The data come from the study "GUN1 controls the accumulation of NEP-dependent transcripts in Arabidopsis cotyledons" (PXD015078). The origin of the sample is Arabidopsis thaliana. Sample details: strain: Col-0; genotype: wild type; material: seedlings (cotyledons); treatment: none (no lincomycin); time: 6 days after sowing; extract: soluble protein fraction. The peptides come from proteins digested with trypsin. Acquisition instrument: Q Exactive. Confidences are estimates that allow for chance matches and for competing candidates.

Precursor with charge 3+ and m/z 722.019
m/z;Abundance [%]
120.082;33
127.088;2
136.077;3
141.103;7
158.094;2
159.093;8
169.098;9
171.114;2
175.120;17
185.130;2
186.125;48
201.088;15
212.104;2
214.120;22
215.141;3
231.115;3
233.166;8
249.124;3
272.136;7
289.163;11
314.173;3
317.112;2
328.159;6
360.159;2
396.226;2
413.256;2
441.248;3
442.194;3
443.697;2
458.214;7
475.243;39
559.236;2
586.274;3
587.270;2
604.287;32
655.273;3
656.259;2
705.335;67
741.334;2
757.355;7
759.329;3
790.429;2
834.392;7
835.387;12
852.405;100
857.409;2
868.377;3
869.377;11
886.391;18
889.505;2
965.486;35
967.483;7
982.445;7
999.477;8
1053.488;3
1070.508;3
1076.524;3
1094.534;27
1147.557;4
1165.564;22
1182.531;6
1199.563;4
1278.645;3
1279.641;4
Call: NVGGLSNDELAEIFTEWNR
Estimated confidence: near certain, 99%
Mods: none; Chemical formula: C94H142N26O33; Calculated monoisotopic mass: 2163.0233 Da; Intensity explained: 90%; Cleavages seen: 14 of 18; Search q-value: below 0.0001; Precursor neutral mass: 2163.035 Da; Stretches of unproven order: N1-V2, S6-D8
Labelled peaks:
120.08	imm. F
158.09	y(1)-NH3
159.09	imm. W
171.11	int GL
175.12	y(1)
185.13	int LA
186.13	a(2)
201.09	int AE
214.12	b(2)
231.12	int FT-H2O
249.12	int FT
272.14	y(2)-NH3
289.16	y(2)
314.17	int ELA
317.11	int SND
328.16	b(4)
413.26	a(5)
441.25	b(5)
458.21	y(3)-NH3
475.24	y(3)
586.27	y(4)-H2O
604.29	y(4)
705.34	y(5)
757.36	b(8)
834.39	y(6)-H2O
835.39	y(6)-NH3
852.41	y(6)
868.38	b(9)-H2O
869.38	b(9)-NH3
886.39	b(9)
965.49	y(7)
982.45	b(10)-NH3
999.48	b(10)
1053.49	b(11)-NH3
1070.51	b(11)
1076.52	y(8)-H2O
1094.53	y(8)
1147.56	y(9)-H2O
1165.56	y(9)
1182.53	b(12)-NH3
1199.56	b(12)
1278.65	y(10)
1279.64	y(10) 13C